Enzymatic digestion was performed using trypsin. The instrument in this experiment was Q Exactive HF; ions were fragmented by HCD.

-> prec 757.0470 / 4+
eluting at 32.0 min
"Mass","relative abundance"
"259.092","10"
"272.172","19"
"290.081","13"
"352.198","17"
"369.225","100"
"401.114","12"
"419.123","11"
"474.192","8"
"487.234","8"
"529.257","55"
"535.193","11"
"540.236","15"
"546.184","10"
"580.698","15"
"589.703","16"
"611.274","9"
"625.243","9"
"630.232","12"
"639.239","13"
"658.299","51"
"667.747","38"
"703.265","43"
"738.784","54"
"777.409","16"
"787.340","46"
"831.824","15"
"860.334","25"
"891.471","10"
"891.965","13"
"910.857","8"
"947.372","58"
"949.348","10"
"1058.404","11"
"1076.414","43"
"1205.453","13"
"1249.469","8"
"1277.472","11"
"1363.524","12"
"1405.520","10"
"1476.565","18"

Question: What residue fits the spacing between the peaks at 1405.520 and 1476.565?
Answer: Here the gap is 71.045, a match for alanine (A) with its residue mass of 71.037.

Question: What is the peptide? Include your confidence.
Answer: HRMDAC[Carbamidomethyl]C[Carbamidomethyl]C[Carbamidomethyl]SVGAAWGTEEC[Carbamidomethyl]EEC[Carbamidomethyl]PPR - secure, 99%

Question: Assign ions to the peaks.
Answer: 259.092 -> internal EE | 272.172 -> y2 | 290.081 -> internal EC[Carbamidomethyl] | 352.198 -> y3-NH3 | 369.225 -> y3 | 401.114 -> internal EEC[Carbamidomethyl]-H2O | 419.123 -> internal EEC[Carbamidomethyl] | 474.192 -> y7++ | 529.257 -> y4 | 540.236 -> b4 | 546.184 -> b8++ | 580.698 -> b9-H2O++ | 589.703 -> b9++ | 611.274 -> b5 | 630.232 -> b10-H2O++ | 639.239 -> b10++ | 658.299 -> y5 | 667.747 -> b11++ | 703.265 -> b12++ | 738.784 -> b13++ | 787.340 -> y6 | 831.824 -> b14++ | 860.334 -> b15++ | 910.857 -> b16++ | 947.372 -> y7 | 1058.404 -> y8-H2O | 1076.414 -> y8 | 1205.453 -> y9 | 1249.469 -> a10 | 1277.472 -> b10 | 1363.524 -> y11 | 1405.520 -> b12 | 1476.565 -> b13

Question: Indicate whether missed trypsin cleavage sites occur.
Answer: 1, namely after R2.

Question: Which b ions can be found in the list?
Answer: b4, b5, b8, b9, b10, b11, b12, b13, b14, b15 and b16.